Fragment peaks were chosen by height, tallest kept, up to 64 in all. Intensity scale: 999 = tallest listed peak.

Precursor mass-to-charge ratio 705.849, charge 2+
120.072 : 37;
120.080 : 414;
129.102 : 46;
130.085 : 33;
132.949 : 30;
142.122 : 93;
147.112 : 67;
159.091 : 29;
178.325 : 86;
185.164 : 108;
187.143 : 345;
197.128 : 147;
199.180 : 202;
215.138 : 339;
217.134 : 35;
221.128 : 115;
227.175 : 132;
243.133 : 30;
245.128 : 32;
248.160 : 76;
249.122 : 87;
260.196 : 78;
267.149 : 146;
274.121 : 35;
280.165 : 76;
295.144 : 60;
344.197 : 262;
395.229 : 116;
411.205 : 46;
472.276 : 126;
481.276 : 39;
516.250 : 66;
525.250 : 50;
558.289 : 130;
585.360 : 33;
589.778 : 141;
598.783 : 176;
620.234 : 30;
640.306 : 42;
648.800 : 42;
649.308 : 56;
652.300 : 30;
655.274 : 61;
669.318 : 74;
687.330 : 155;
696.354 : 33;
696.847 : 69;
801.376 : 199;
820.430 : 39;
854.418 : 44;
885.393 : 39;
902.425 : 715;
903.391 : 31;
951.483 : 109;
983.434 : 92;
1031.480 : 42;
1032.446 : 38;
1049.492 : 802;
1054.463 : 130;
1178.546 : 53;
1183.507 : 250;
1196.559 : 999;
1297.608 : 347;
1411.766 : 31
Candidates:
* ITFFTNEYFTK (99%)
Mods: none
Calculated monoisotopic mass: 1409.6867 Da
Matched intensity: 74%
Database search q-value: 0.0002
Precursor neutral mass: 1409.683 Da
Annotated peaks: 120.080 (imm. F), 129.102 (y1-H2O), 130.085 (y1-NH3), 147.112 (y1), 187.143 (a2), 197.128 (b2-H2O), 215.138 (b2), 221.128 (internal-TF-CO), 248.160 (y2), 249.122 (internal-TF), 267.149 (internal-FF-CO), 295.144 (internal-FF), 344.197 (b3-H2O), 395.229 (y3), 525.250 (y8++), 558.289 (y4), 589.778 (y9-H2O++), 598.783 (y9++), 640.306 (y10-H2O++), 649.308 (y10++), 669.318 (y5-H2O), 687.330 (y5), 696.847 (prec-H2O++), 801.376 (y6), 885.393 (y7-NH3), 902.425 (y7), 1031.480 (y8-H2O), 1049.492 (y8), 1178.546 (y9-H2O), 1196.559 (y9), 1297.608 (y10)

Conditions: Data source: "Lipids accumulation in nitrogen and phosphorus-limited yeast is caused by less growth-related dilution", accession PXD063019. Species in the dataset: Yarrowia lipolytica and Rhodotorula toruloides. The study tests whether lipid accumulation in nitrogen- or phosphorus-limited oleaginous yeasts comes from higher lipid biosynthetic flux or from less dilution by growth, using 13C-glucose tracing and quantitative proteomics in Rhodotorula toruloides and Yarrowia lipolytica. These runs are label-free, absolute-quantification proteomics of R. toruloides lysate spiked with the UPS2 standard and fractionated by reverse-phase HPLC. Recorded for this sample: strain: IFO0880; material: cells; method: label-free data-dependent acquisition, Orbitrap Fusion Lumos. The enzyme used for digestion was trypsin. Fragmentation type: HCD.